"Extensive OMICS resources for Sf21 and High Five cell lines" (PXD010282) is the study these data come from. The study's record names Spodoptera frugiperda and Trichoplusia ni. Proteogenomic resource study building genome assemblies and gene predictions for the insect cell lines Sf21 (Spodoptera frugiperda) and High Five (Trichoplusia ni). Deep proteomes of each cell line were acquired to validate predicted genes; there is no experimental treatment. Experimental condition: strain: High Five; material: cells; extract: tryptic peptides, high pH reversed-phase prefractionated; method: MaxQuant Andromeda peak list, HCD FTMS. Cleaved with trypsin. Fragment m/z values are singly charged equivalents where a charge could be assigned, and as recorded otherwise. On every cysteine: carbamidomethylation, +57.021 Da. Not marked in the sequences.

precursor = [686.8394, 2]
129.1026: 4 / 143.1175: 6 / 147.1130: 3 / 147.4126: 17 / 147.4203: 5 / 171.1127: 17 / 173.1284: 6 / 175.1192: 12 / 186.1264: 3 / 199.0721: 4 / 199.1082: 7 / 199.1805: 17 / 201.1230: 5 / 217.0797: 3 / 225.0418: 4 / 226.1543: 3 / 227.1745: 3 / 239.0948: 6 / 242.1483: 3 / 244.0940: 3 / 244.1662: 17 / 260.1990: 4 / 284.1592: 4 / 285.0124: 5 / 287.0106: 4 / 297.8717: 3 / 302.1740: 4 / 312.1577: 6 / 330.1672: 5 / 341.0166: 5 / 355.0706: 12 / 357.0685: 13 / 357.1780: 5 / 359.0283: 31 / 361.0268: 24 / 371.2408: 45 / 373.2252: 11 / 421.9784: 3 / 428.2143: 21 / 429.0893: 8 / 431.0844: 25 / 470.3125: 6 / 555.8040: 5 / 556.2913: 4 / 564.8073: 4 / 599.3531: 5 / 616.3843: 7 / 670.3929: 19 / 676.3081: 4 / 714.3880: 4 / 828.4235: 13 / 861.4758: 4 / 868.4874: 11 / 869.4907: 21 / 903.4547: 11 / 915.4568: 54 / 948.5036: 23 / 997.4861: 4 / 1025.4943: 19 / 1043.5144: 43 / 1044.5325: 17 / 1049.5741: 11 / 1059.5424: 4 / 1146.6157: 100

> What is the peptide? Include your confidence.
1. (ac)-SSIQSNDEVPVR | near certain

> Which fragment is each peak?
y1 at 175.12; y3 at 371.24; y4 at 470.31; y5 at 599.35; y7 at 828.42; y8 at 915.46; y9 at 1043.51; b2 at 217.08; b3 at 330.17; b2-H2O at 199.07; b3-H2O at 312.16; a3 at 302.17

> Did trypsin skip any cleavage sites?
No missed cleavages.